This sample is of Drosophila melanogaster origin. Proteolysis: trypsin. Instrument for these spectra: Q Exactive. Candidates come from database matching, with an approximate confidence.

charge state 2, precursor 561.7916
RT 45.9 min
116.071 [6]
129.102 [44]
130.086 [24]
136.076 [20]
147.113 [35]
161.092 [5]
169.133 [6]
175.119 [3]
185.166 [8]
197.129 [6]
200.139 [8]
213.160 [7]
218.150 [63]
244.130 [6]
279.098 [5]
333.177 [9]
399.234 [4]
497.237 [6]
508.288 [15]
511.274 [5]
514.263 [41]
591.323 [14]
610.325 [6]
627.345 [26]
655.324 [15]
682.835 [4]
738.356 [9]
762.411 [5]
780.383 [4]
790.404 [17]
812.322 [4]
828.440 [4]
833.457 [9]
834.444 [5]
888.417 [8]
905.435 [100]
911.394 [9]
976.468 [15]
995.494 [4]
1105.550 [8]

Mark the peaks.
129.102	y1-18
130.086	y1-17
136.076	imm(Y)
147.113	y1
200.139	y2-18
218.150	y2
279.098	int. YD
333.177	y3
399.234	b3
497.237	b4-17
514.263	b4
610.325	b5-17
627.345	b5
762.411	a6
790.404	b6
888.417	b7-17
905.435	b7
976.468	b8

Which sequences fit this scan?
RIEDLYDAK
Posterior probability: 99%

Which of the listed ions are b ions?
b3, b4, b5, b6, b7 and b8.

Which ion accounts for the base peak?
That peak, m/z 905.435, is b7: the first 7 residues (RIEDLYD), charge 1+.

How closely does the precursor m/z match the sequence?
Expected m/z 561.7931; deviation -2.7 ppm.

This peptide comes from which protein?
IP14057p (CG30268, Q1EBZ0), residues 20 to 28; number of other genes with the same peptide: 1.